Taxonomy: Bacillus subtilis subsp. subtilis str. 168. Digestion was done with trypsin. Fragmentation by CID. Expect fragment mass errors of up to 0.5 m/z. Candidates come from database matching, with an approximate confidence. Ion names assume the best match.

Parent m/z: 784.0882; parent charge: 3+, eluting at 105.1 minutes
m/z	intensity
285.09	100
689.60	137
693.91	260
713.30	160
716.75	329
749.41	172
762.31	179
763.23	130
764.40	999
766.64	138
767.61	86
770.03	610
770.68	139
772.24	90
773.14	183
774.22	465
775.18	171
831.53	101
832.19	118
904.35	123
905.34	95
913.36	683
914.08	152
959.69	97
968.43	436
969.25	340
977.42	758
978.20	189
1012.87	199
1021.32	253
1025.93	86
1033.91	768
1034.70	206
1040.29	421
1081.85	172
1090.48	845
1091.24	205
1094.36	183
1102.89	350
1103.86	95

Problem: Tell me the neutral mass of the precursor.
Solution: Taking the proton mass 1.00728 off the m/z and then multiplying by 3 gives 2349.243 Da.

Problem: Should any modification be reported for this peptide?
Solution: Yes. The peptide carries the following: carbamylation on the N-terminus.

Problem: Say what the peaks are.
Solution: 285.09: b2, 689.60: y16+++ or b5, 716.75: y11++, 772.24: b12++, 774.22: y12++, 831.53: y13++, 913.36: y14++, 977.42: y15++, 1021.32: b16++, 1033.91: y16++, 1090.48: y17++, 1102.89: b17++

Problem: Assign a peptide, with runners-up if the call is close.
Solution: (carb)-QLLQYDDVLRQQREVIYK
How sure: strong, 85%